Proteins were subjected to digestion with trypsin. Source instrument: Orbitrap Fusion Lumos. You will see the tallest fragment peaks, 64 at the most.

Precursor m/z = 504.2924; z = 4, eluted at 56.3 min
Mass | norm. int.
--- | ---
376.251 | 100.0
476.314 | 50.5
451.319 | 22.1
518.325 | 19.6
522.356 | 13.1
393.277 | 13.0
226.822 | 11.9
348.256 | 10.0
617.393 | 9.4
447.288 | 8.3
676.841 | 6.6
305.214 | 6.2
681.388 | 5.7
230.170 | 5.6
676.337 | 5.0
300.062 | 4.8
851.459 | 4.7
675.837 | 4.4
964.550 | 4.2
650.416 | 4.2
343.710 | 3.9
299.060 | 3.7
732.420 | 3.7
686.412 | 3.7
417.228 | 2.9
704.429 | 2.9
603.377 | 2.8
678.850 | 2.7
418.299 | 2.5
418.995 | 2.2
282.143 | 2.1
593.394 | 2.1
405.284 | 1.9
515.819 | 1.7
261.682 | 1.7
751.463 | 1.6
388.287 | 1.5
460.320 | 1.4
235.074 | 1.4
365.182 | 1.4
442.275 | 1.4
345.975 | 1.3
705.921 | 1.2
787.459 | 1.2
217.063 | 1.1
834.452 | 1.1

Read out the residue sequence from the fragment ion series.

With m/z 504.2924 and charge 4+, the precursor has a neutral mass of 2013.140 Da.

y series (read from the C-terminus; start 19.018, water plus a proton):
y1 451.319: +432.301 = K(+304.21)
y2 522.356: +71.037 = A
y3 593.394: +71.038 = A
y4 650.416: +57.022 = G
y5 751.463: +101.047 = T
End of the y ladder to MH+: 1262.68 = an unresolved gap

b series (read from the N-terminus; start 1.007, a proton):
b1 376.251: +375.244 = A with the terminal +304.21
b2 447.288: +71.037 = A
b3 518.325: +71.037 = A
b4 617.393: +99.068 = V
b5 704.429: +87.036 = S
b6 851.459: +147.030 = M(+15.99)
b7 964.550: +113.091 = L/I

The complement of y 751.463 lies 299.14 from b 964.550: an unresolved gap

These singly charged ions give only part of the sequence: (tmtpro)-AAAVSM(ox)L[299.14 Da]TGAAK(tmtpro). I and L are not distinguished.

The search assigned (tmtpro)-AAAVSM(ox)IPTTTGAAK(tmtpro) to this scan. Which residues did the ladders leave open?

299.14: PTT, 299.148 by calculation
Peptide mass: 2013.143 Da (calculated).

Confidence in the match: high, 99%
Fragment ions: b1 = 376.251; y1 = 451.319; b3 = 518.325; y2 = 522.356; a1 = 348.256; b4 = 617.393; b2 = 447.288; intact tag = 305.214; b6 = 851.459; b7 = 964.550; y4 = 650.416; b5-H2O = 686.412; b5 = 704.429; y3 = 593.394; y2++ = 261.682; y5 = 751.463; internal SM(ox) = 235.074; b6-CH4SO = 787.459; internal SM(ox)-H2O = 217.063